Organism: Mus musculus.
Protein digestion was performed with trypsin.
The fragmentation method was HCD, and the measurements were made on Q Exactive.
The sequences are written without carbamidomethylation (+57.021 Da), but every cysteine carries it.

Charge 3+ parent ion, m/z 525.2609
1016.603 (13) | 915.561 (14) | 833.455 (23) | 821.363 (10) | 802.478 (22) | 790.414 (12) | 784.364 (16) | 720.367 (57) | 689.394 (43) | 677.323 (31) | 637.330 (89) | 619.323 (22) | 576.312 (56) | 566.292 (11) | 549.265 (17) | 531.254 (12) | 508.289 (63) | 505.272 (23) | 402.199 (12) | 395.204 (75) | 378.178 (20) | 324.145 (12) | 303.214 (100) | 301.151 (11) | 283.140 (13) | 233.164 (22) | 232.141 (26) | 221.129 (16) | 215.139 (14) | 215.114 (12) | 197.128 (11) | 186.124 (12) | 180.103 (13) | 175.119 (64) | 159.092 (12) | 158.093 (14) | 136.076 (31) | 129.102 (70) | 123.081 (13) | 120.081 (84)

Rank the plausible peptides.
DGKTFQLM(ox)ELYGR, probability 0.99

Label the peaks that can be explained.
637.330 (y5), 120.081 (immonium F), 395.204 (y3), 175.119 (y1), 508.289 (y4), 720.367 (y6-CH4SO), 677.323 (b6), 136.076 (immonium Y), 232.141 (y2), 833.455 (y7-CH4SO), 619.323 (y5-H2O), 378.178 (y3-NH3), 549.265 (b5), 784.364 (y6), 158.093 (y1-NH3), 283.140 (b3-H2O), 215.114 (y2-NH3), 531.254 (b5-H2O), 790.414 (b7), 402.199 (b4), 186.124 (internal GK), 301.151 (b3)

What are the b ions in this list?
b3, b4, b5, b6 and b7.

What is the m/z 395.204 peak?
That's y3 at m/z 395.204, in other words the last 3 residues (YGR), charge 1+.

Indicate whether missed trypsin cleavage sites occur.
Missed sites: 1, after K3.

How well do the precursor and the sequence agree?
The calculated m/z comes out at 525.2608, for an error of +0.2 ppm.